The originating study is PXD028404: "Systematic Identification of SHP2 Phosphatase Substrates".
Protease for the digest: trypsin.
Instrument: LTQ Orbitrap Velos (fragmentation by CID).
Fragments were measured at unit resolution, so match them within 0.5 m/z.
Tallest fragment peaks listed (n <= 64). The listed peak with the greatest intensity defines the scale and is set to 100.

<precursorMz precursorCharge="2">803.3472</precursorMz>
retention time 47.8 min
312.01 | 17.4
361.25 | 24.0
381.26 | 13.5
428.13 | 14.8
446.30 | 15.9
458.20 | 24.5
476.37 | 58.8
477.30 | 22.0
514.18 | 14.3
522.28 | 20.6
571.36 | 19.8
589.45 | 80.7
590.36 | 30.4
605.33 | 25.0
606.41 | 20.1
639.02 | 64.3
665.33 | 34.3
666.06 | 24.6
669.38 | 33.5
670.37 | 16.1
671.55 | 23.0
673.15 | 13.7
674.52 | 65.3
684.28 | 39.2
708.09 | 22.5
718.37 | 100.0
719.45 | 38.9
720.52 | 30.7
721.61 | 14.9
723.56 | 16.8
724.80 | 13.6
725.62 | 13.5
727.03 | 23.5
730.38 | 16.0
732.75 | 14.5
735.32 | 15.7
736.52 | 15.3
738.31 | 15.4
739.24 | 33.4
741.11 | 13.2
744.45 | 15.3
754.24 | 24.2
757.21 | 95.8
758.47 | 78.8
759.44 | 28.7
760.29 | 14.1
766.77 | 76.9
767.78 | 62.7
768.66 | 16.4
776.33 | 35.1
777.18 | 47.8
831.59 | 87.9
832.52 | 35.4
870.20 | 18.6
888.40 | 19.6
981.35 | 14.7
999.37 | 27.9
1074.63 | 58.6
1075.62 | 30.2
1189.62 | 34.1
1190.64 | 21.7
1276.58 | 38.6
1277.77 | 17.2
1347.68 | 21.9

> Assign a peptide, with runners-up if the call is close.
EEASDY(ph)LELDTIK
Confidence: 0.99
Competing matches: none

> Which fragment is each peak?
{"361.25": "y3", "476.37": "y4", "477.30": "y4 isotope", "514.18": "b5-H2O", "571.36": "y5-H2O", "589.45": "y5", "590.36": "y5 isotope", "639.02": "y10^2+", "674.52": "y11^2+", "718.37": "y6", "719.45": "y6 isotope", "739.24": "y12^2+", "831.59": "y7", "832.52": "y7 isotope", "888.40": "b7", "999.37": "b8-H2O", "1074.63": "y8", "1075.62": "y8 isotope", "1189.62": "y9", "1190.64": "y9 isotope", "1276.58": "y10", "1277.77": "y10 isotope", "1347.68": "y11"}

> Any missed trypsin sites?
Count: 0.